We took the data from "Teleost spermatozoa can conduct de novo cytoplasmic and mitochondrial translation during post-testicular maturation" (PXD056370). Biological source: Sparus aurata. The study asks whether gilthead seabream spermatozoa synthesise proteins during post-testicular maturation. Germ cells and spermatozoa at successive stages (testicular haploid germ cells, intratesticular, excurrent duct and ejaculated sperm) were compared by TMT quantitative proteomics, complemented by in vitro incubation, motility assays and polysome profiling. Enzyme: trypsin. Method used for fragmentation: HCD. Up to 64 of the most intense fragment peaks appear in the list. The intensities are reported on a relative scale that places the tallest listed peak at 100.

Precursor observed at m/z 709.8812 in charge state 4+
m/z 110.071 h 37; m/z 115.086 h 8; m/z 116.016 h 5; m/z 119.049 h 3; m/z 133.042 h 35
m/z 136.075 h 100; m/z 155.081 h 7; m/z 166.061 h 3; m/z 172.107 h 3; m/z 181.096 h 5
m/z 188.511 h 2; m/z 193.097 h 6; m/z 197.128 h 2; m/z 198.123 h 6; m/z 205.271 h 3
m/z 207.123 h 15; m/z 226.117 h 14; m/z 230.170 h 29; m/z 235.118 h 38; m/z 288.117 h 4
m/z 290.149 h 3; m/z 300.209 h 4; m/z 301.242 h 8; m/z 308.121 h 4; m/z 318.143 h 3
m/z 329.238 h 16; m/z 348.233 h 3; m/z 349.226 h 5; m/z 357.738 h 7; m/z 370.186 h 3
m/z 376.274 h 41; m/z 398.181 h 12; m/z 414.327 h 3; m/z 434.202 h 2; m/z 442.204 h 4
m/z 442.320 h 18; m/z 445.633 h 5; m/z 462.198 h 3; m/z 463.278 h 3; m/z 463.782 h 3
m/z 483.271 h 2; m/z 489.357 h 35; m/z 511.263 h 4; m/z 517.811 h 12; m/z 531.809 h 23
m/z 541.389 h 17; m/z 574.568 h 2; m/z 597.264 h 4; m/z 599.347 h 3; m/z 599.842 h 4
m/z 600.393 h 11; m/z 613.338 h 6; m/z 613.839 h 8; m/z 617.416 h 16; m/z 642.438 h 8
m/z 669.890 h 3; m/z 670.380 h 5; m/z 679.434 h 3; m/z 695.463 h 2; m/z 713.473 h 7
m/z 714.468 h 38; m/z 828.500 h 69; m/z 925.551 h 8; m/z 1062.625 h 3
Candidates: {"(tmt)-VLVTADPHYIPGYSGYC(cam)PQLK(tmt)": 0.99}
Elemental formula: C126[13C]8H204N28[15N]2O35S | Calculated monoisotopic mass: 2835.5035 Da | Error: -2.8 ppm | Protein match: Ciliary microtubule inner protein 2B (cimip2b, A0A671Y8A8) | Order not fixed by the main ion series: I10-C17
Peak labels:
110.071 → immonium H
133.042 → immonium C(cam)
136.075 → immonium Y
155.081 → PG internal
198.123 → PQ-CO internal
207.123 → PH-CO internal
226.117 → PQ internal
230.170 → whole tag
235.118 → PH internal
288.117 → TAD internal
301.242 → a1
308.121 → GYS internal
318.143 → PGY internal
329.238 → b1
349.226 → y4-NH3²⁺
357.738 → y4²⁺
376.274 → y1
398.181 → PHY internal
414.327 → a2
442.320 → b2
462.198 → PGYSG internal
489.357 → y2
511.263 → PHYI internal
531.809 → b8²⁺
541.389 → b3
600.393 → y3-NH3
613.338 → b9²⁺
613.839 → b9²⁺ isotope
617.416 → y3
642.438 → b4
695.463 → b5-H2O
713.473 → b5
714.468 → y4
828.500 → b6
925.551 → b7